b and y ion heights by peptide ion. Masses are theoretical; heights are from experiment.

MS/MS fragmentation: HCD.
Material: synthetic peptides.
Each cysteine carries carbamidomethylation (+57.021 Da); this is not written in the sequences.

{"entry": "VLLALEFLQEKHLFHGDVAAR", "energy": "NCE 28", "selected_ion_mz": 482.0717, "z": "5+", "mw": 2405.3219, "ms2": [[175.119, 6, "y1"], [213.160, 30, "b2"], [326.244, 13, "b3"], [363.188, 13, "y7²⁺"], [374.865, 4, "y10³⁺"], [397.281, 15, "b4"], [416.262, 9, "y4"], [436.722, 7, "y8²⁺"], [493.264, 10, "y9²⁺"], [503.264, 18, "y13³⁺"], [510.365, 6, "b5"], [531.289, 4, "y5"], [540.958, 38, "y14³⁺"], [561.794, 11, "y10²⁺"], [588.310, 15, "y6"], [589.981, 74, "y15³⁺"], [625.841, 8, "y11²⁺"], [632.995, 42, "y16³⁺"], [670.690, 77, "y17³⁺"], [690.363, 12, "y12²⁺"], [694.369, 100, "y18³⁺"], [725.369, 12, "y7"], [732.064, 6, "y19³⁺"], [754.392, 24, "y13²⁺"], [810.934, 14, "y14²⁺"], [872.437, 6, "y8"], [884.468, 8, "y15²⁺"]]}

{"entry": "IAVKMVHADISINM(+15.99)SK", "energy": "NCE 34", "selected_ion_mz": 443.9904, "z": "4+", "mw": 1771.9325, "ms2": [[147.113, 44, "y1"], [185.128, 67, "b2"], [234.145, 16, "y2"], [272.170, 2, "b5²⁺"], [284.197, 4, "b3"], [381.180, 15, "y3"], [390.233, 12, "b7²⁺"], [425.752, 9, "b8²⁺"], [483.265, 100, "b9²⁺"], [495.223, 54, "y4"], [539.807, 7, "b10²⁺"], [543.332, 4, "b5"], [583.324, 11, "b11²⁺"], [608.307, 10, "y5"], [642.401, 4, "b6"], [779.460, 4, "b7"], [850.497, 2, "b8"], [965.524, 8, "b9"]]}

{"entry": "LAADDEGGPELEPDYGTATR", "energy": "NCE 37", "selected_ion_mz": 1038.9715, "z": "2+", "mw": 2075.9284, "ms2": [[175.119, 17, "y1"], [185.128, 33, "b2"], [256.166, 5, "b3"], [276.167, 7, "y2"], [347.204, 9, "y3"], [371.193, 6, "b4"], [448.251, 5, "y4"], [486.219, 4, "b5"], [505.273, 18, "y5"], [615.262, 1, "b6"], [626.296, 1, "y11²⁺"], [668.336, 100, "y6"], [729.305, 1, "b8"], [783.363, 5, "y7"], [880.416, 88, "y8"], [955.400, 1, "b10"], [1009.458, 22, "y9"], [1122.543, 15, "y10"], [1251.585, 3, "y11"], [1348.638, 21, "y12"], [1405.659, 12, "y13"], [1462.681, 16, "y14"], [1591.724, 3, "y15"], [1706.750, 1, "y16"]]}

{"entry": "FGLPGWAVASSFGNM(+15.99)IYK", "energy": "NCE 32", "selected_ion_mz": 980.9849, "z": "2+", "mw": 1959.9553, "ms2": [[147.113, 19, "y1"], [205.097, 26, "b2"], [310.176, 31, "y2"], [318.181, 12, "b3"], [415.234, 3, "b4"], [423.260, 12, "y3"], [472.255, 7, "b5"], [570.296, 11, "y4"], [658.335, 22, "b6"], [684.339, 11, "y5"], [729.372, 15, "b7"], [741.360, 33, "y6"], [822.398, 46, "y15²⁺"], [828.440, 10, "b8"], [878.940, 3, "y16²⁺"], [888.428, 24, "y7"], [975.460, 31, "y8"], [1062.492, 63, "y9"], [1133.530, 100, "y10"], [1232.598, 51, "y11"], [1303.635, 52, "y12"], [1489.714, 9, "y13"], [1546.736, 9, "y14"], [1643.789, 11, "y15"]]}

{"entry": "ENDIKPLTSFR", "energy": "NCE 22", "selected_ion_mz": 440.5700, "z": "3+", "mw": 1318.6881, "ms2": [[161.597, 1, "y2²⁺"], [175.119, 3, "y1"], [205.113, 7, "y3²⁺"], [244.093, 4, "b2"], [255.637, 15, "y4²⁺"], [300.653, 1, "b5²⁺"], [322.187, 13, "y2"], [349.179, 1, "b6²⁺"], [359.120, 3, "b3"], [360.706, 23, "y6²⁺"], [405.721, 1, "b7²⁺"], [409.219, 68, "y3"], [424.753, 100, "y7²⁺"], [472.204, 1, "b4"], [481.295, 15, "y8²⁺"], [510.267, 71, "y4"], [538.809, 52, "y9²⁺"], [595.830, 15, "y10²⁺"], [623.351, 7, "y5"], [720.404, 27, "y6"], [810.436, 1, "b7"], [848.499, 1, "y7"]]}

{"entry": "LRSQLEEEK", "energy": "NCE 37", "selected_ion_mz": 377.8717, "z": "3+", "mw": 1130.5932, "ms2": [[135.600, 1, "b2²⁺"], [147.113, 71, "y1"], [179.116, 2, "b3²⁺"], [270.192, 38, "b2"], [276.155, 35, "y2"], [299.687, 1, "b5²⁺"], [357.224, 37, "b3"], [388.195, 10, "y6²⁺"], [405.198, 11, "y3"], [485.283, 100, "b4"], [534.241, 23, "y4"], [598.367, 9, "b5"], [647.325, 5, "y5"], [727.410, 1, "b6"]]}

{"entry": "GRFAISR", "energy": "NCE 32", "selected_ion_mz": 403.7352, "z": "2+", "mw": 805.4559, "ms2": [[175.119, 62, "y1"], [214.130, 19, "b2"], [262.151, 16, "y2"], [297.174, 7, "y5²⁺"], [361.198, 4, "b3"], [375.235, 31, "y3"], [432.235, 29, "b4"], [446.272, 60, "y4"], [545.319, 39, "b5"], [593.341, 100, "y5"], [632.352, 20, "b6"]]}

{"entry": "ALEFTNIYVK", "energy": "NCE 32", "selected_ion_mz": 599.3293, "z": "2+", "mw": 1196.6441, "ms2": [[147.113, 24, "y1"], [185.128, 100, "b2"], [246.181, 16, "y2"], [314.171, 19, "b3"], [369.213, 2, "y6²⁺"], [409.245, 44, "y3"], [442.747, 2, "y7²⁺"], [461.239, 2, "b4"], [522.329, 16, "y4"], [562.287, 1, "b5"], [563.811, 1, "y9²⁺"], [636.372, 22, "y5"], [676.330, 1, "b6"], [737.419, 45, "y6"], [789.414, 2, "b7"], [884.488, 78, "y7"], [1013.530, 89, "y8"], [1126.614, 2, "y9"]]}

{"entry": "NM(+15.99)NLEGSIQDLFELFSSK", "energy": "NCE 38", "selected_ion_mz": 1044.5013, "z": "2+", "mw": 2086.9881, "ms2": [[147.113, 26, "y1"], [234.145, 20, "y2"], [262.086, 100, "b2"], [321.177, 38, "y3"], [376.129, 51, "b3"], [468.245, 40, "y4"], [489.213, 15, "b4"], [581.329, 35, "y5"], [710.372, 18, "y6"], [857.440, 18, "y7"], [970.524, 14, "y8"], [1085.551, 6, "y9"], [1213.610, 4, "y10"], [1470.747, 5, "y13"]]}

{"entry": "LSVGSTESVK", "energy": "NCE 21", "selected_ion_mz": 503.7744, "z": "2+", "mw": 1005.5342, "ms2": [[147.113, 8, "y1"], [201.123, 76, "b2"], [300.192, 4, "b3"], [357.213, 5, "b4"], [403.716, 50, "y8²⁺"], [447.232, 11, "y9²⁺"], [563.304, 5, "y5"], [650.336, 15, "y6"], [707.357, 100, "y7"], [806.425, 92, "y8"], [893.457, 44, "y9"]]}

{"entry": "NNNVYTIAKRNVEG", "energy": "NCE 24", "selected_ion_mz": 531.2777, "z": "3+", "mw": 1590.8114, "ms2": [[205.082, 2, "y2"], [229.093, 30, "b2"], [343.136, 9, "b3"], [387.217, 5, "y7²⁺"], [442.204, 5, "b4"], [443.759, 7, "y8²⁺"], [494.283, 42, "y9²⁺"], [575.814, 99, "y10²⁺"], [625.349, 59, "y11²⁺"], [682.370, 100, "y12²⁺"], [702.389, 4, "y6"], [739.392, 36, "y13²⁺"], [773.426, 7, "y7"], [886.510, 11, "y8"], [987.558, 3, "y9"]]}

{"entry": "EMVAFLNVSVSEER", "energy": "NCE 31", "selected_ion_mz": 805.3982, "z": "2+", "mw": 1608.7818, "ms2": [[175.119, 15, "y1"], [261.090, 59, "b2"], [304.162, 15, "y2"], [360.159, 28, "b3"], [403.206, 3, "y7²⁺"], [431.196, 14, "b4"], [433.204, 4, "y3"], [520.236, 19, "y4"], [578.264, 8, "b5"], [619.305, 14, "y5"], [691.348, 3, "b6"], [706.337, 71, "y6"], [805.391, 59, "b7"], [805.405, 59, "y7"], [904.460, 1, "b8"], [919.448, 100, "y8"], [1032.532, 86, "y9"], [1179.600, 71, "y10"], [1250.638, 66, "y11"], [1349.706, 15, "y12"]]}